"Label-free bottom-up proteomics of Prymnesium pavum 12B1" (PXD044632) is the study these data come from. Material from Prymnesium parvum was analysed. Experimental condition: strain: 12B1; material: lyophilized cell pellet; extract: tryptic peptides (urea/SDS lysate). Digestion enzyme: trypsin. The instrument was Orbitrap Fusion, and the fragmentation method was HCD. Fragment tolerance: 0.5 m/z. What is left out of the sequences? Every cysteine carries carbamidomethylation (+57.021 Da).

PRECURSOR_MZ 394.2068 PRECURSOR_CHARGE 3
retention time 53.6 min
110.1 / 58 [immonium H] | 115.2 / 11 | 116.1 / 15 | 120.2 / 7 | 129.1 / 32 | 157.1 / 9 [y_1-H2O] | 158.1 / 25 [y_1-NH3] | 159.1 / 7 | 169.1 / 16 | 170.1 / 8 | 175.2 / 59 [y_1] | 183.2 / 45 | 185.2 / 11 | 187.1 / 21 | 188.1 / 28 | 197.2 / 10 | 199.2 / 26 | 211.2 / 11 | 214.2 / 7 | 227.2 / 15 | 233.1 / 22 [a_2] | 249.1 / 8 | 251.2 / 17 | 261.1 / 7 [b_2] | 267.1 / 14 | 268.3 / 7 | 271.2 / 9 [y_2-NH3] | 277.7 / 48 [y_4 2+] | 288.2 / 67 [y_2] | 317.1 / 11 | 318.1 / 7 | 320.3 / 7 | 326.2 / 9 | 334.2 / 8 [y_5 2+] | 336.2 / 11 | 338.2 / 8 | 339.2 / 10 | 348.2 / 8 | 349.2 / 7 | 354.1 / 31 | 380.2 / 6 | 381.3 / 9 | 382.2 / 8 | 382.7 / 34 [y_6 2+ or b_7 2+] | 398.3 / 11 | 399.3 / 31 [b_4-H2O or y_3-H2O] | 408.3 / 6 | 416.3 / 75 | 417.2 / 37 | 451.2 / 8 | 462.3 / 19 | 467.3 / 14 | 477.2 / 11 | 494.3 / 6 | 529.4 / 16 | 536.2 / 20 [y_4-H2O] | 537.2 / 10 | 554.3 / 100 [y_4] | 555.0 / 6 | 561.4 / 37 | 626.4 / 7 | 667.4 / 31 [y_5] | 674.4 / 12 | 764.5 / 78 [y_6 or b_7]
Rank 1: MEGVPLHEIR
Assignment confidence: very high
Cleavages seen: 5 of 9
Residues whose order the peaks leave open: M1-E2, G3-P5, H7-E8